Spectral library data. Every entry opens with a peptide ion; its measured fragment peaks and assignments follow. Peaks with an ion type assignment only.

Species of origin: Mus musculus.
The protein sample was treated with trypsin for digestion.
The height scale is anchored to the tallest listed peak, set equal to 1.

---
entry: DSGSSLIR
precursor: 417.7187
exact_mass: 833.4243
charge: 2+
peak_mz: [112.087,158.092,175.071,175.119,185.055,203.066,242.077,288.203,307.682,345.175,401.287,488.318,575.351,615.350,632.372]
RelativeIntensity: [0.071,0.149,0.585,1.000,0.177,0.223,0.132,0.308,0.072,0.109,0.152,0.308,0.308,0.066,0.894]
annotation: ["R-NH3 immonium","y1-NH3","a2","y1","b2-H2O","b2","b3-H2O","y2","y6-H2O^2","int. GSSL","y3","y4","y5","y6-NH3","y6"]
ID confidence: firm

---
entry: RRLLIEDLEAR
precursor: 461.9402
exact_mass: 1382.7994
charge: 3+
peak_mz: [102.055,158.091,175.119,246.156,375.196,391.256,409.269,448.769,488.283,522.351,569.832,603.307,614.359,732.354]
RelativeIntensity: [0.309,0.169,0.976,0.807,0.127,0.139,0.122,1.000,0.385,0.399,0.717,0.269,0.137,0.297]
annotation: ["E immonium","y1-NH3","y1","y2","y3","b6^2","b3-NH3","b7^2","y4","b4-NH3","b9^2","y5","y10^2","y6"]
ID confidence: firm

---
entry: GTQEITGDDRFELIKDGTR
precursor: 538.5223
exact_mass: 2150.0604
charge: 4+
peak_mz: [101.071,102.055,120.081,131.081,141.066,158.092,159.076,175.119,333.188,448.212,450.576,507.927,541.609,576.309,579.303,675.361,761.388,811.910,868.445]
RelativeIntensity: [0.393,0.201,0.927,0.346,0.290,0.276,0.210,1.000,0.341,0.307,0.328,0.240,0.682,0.350,0.239,0.324,0.603,0.978,0.265]
annotation: ["Q immonium","E immonium","F immonium","a2","b2-H2O","y1-NH3","b2","y1","y3","y4","y11^3","y13^3","y14^3","y5","y15^3","y11^2","y13^2","y14^2","y15^2"]
ID confidence: firm

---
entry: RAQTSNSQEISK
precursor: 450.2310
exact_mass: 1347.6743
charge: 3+
peak_mz: [101.071,102.055,129.102,130.086,147.112,178.605,216.134,220.124,228.145,234.146,263.639,345.139,347.229,356.204,429.255,439.241,457.252,476.273,544.285,587.303,604.330,658.327,691.359,788.371,805.397]
RelativeIntensity: [0.180,0.123,1.000,0.256,0.342,0.139,0.126,0.236,0.416,0.508,0.213,0.149,0.278,0.617,0.110,0.292,0.314,0.193,0.114,0.177,0.168,0.283,0.442,0.146,0.348]
annotation: ["Q immonium","E immonium","y1-H2O","y1-NH3","y1","b3^2","y2-H2O","b4-H2O^2","b2","y2","b5-H2O^2","int. SQE","y3","b3","a4","b4-H2O","b4","y4","b5","y5-NH3","y5","b6","y6","y7-NH3","y7"]
ID confidence: firm

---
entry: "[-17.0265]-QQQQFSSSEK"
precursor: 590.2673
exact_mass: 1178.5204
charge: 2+
peak_mz: [101.071,102.055,120.081,129.102,130.086,147.113,212.103,222.088,223.070,240.098,257.124,258.145,351.129,363.187,368.156,385.181,450.220,461.715,479.190,496.215,526.242,537.253,581.265,581.762,643.280,666.306,684.320,794.365,795.352,812.377,923.410]
RelativeIntensity: [0.364,0.073,0.301,0.564,0.290,0.433,0.231,0.109,0.099,0.922,0.318,0.145,0.320,0.311,0.678,0.187,0.398,0.227,0.116,0.218,0.123,1.000,0.211,0.224,0.118,0.077,0.938,0.121,0.342,0.281,0.171]
annotation: ["Q immonium","E immonium","F immonium","y1-H2O","y1-NH3","y1","a2","b2-H2O","b2-NH3","b2","int. QQ","y2-H2O","b3-NH3","y3","b3","int. QQQ","y4","y8-H2O^2","b4-NH3","b4","y9-NH3^2","y5","parent-H2O^2","parent-H2O^2+i","b5","y6-H2O","y6","y7-H2O","y7-NH3","y7","y8-NH3"]
ID confidence: firm

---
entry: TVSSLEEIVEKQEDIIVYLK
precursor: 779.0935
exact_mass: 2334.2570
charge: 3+
peak_mz: [101.071,129.102,130.086,136.076,147.113,173.128,185.165,201.123,213.160,242.186,243.133,259.093,260.197,270.145,288.156,357.177,372.178,417.201,423.260,522.327,635.413,748.502,859.986,924.510,992.576,1024.565,1068.077,1120.623,1248.730,1377.760,1476.846]
RelativeIntensity: [0.120,0.173,0.030,0.196,0.077,1.000,0.051,0.286,0.055,0.029,0.035,0.026,0.065,0.043,0.035,0.025,0.045,0.030,0.113,0.062,0.042,0.024,0.028,0.041,0.031,0.034,0.213,0.059,0.044,0.062,0.038]
annotation: ["Q immonium","y1-H2O","y1-NH3","Y immonium","y1","a2","int. IV-CO","b2","int. IV","y2-H2O","int. LE","int. EE","y2","b3-H2O","b3","b4-H2O","int. LEE","int. SSLE","y3","y4","y5","y6","y14^2","y15^2","y8","y17^2","y18^2","y9","y10","y11","y12"]
ID confidence: firm